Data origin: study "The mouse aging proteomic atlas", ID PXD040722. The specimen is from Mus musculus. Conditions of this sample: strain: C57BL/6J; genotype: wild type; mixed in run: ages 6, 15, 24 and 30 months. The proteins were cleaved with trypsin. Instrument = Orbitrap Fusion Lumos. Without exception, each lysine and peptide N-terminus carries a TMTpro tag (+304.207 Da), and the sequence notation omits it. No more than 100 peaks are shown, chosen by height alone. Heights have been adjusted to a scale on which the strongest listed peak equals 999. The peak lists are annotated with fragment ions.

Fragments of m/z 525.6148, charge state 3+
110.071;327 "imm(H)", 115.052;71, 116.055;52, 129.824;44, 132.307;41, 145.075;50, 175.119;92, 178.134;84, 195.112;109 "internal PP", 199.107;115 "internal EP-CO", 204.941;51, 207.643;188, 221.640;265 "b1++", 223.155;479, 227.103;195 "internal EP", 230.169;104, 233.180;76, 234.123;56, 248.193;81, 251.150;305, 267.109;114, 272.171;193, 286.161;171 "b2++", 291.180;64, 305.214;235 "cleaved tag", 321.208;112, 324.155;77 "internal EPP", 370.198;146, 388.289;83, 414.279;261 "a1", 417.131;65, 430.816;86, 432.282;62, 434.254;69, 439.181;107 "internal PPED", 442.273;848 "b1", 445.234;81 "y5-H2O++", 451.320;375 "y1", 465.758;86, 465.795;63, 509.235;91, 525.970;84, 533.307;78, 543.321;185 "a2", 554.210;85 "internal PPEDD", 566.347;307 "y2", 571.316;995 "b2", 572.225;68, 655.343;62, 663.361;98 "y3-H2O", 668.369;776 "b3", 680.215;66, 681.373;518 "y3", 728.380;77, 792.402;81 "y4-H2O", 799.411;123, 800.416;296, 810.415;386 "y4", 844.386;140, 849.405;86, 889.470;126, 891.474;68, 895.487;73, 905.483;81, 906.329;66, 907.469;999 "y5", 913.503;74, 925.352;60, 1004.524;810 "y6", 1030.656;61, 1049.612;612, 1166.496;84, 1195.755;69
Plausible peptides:
* HEPPEDDK (99%)
Calculated mass: 1573.8233 Da; Mass error: -0.5 ppm; Share of listed intensity explained: 61%; Neutral mass: 1573.823 Da; Peptide ends: one end was not made by the enzyme; Order not shown by the fragments: none